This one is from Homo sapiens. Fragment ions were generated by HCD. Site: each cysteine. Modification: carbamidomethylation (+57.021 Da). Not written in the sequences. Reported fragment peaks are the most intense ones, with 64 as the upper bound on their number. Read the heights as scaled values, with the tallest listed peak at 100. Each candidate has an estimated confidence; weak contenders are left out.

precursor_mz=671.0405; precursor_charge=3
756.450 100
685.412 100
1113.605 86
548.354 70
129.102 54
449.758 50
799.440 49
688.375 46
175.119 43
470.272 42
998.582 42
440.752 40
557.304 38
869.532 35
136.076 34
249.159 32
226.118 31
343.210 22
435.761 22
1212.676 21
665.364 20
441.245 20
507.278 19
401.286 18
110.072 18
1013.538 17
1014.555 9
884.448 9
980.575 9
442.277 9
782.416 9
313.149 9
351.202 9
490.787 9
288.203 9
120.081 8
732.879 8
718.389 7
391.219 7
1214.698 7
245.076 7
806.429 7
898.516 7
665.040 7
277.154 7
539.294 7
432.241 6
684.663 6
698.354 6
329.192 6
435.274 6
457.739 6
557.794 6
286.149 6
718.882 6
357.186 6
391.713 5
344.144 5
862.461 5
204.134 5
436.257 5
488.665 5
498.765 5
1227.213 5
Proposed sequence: REALSNKVDELAHFLLR
Assignment confidence: firm
Formula: C89H147N27O26
Theoretical neutral mass: 2010.1011 Da
Precursor error: -0.7 ppm
Protein match: Melanoma-associated antigen 4 (MAGEA4, P43358)
Location: 107-123
Protein's organism: Homo sapiens
Residues whose order the peaks leave open: R1-E2, N6-K7
What each peak is: 110.07 (immonium H) | 120.08 (immonium F) | 175.12 (y1) | 245.08 (int(DE)) | 286.15 (b2) | 288.20 (y2) | 329.19 (a3) | 343.21 (y5 2+) | 344.14 (int(VDE)) | 357.19 (b3) | 391.22 (b7-H2O 2+) | 391.71 (b7-NH3 2+) | 401.29 (y3) | 435.27 (y7 2+) | 440.75 (b8-H2O 2+) | 441.25 (b8-NH3 2+) | 442.28 (a4) | 449.76 (b8 2+) | 470.27 (b4) | 490.79 (y8-H2O 2+) | 498.77 (b9-NH3 2+) | 507.28 (b9 2+) | 539.29 (b5-H2O) | 548.35 (y4) | 557.30 (b5) | 665.04 (prec-H2O 3+) | 665.36 (prec-NH3 3+) | 685.41 (y5) | 756.45 (y6) | 782.42 (b7-NH3) | 799.44 (b7) | 862.46 (b15 2+) | 869.53 (y7) | 898.52 (b8) | 980.58 (y8-H2O) | 998.58 (y8) | 1013.54 (b9) | 1113.61 (y9) | 1212.68 (y10)